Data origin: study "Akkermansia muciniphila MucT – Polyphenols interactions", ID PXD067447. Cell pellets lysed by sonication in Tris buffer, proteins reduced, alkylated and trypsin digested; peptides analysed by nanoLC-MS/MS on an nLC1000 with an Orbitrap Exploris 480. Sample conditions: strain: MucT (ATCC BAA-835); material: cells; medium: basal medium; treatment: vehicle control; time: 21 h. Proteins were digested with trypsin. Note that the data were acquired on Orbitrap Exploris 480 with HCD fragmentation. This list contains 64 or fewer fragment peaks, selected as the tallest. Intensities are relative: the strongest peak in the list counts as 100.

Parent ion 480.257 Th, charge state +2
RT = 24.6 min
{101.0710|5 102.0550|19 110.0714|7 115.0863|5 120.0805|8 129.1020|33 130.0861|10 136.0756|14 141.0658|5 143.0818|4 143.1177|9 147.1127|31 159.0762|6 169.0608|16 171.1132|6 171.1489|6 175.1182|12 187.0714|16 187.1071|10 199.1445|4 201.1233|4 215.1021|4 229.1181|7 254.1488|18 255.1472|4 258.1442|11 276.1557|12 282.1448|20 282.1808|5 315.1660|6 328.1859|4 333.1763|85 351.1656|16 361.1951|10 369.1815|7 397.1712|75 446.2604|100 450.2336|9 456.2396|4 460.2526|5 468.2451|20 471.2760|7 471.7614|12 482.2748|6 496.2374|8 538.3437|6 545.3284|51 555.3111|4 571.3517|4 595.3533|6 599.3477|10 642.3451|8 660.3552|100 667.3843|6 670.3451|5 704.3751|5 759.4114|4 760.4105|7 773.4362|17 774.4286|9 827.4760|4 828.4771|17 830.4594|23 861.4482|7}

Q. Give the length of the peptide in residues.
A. 9 amino acid residues.

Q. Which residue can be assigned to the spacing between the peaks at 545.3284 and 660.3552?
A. The separation is 115.0268, consistent with aspartate (D) at residue mass 115.0269.

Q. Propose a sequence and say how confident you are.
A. EGLDVLGEK
ID confidence: confident, 99%

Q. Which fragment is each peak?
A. 102.0550 is a_1 | 129.1020 is y_1-H2O | 130.0861 is y_1-NH3 | 143.1177 is internal GL-CO | 147.1127 is y_1 | 159.0762 is a_2 | 169.0608 is b_2-H2O | 171.1132 is internal GL | 187.0714 is b_2 | 187.1071 is internal DV-CO | 201.1233 is internal LD-CO | 215.1021 is internal DV | 229.1181 is internal LD | 258.1442 is y_2-H2O | 276.1557 is y_2 | 282.1448 is b_3-H2O | 315.1660 is y_3-H2O | 328.1859 is internal LDV | 333.1763 is y_3 | 397.1712 is b_4-H2O | 446.2604 is y_4 | 496.2374 is b_5-H2O | 545.3284 is y_5 | 642.3451 is y_6-H2O | 660.3552 is y_6 | 773.4362 is y_7 | 830.4594 is y_8

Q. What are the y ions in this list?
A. y1, y2, y3, y4, y5, y6, y7 and y8.

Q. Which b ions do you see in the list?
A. b2.

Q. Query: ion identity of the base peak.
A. m/z 446.2604: y_4, the last 4 residues (LGEK), charge 1+.

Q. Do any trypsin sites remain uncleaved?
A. No missed cleavages.